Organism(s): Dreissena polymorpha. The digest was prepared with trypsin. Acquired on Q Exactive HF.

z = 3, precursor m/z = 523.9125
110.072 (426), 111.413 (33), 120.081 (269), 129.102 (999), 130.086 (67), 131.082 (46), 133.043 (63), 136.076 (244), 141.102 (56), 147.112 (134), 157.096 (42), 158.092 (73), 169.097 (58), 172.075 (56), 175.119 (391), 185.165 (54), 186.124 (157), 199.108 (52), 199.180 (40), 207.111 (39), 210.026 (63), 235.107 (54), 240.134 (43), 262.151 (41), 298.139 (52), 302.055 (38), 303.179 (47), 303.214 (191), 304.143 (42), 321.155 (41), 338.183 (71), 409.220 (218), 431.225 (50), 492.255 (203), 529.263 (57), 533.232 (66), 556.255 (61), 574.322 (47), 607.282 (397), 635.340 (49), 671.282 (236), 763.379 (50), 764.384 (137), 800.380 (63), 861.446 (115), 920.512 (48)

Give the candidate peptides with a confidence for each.
VGKEDVDGVDM(ox)AYR 99%

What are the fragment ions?
  129.10 a2
  607.28 y5-CH4SO
  175.12 y1
  136.08 imm Y
  671.28 y5
  409.22 y3
  492.26 y4-CH4SO
  186.12 int(GK)
  158.09 y1-NH3
  338.18 y2
  800.38 b8
  556.26 y4
  529.26 b5
  235.11 int(AY)
  199.11 b4-NH3^2
  763.38 y7-CH4SO
  157.10 b2
  321.16 y2-NH3
  207.11 int(AY-CO)

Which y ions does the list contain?
y1, y2, y3, y4 and y5.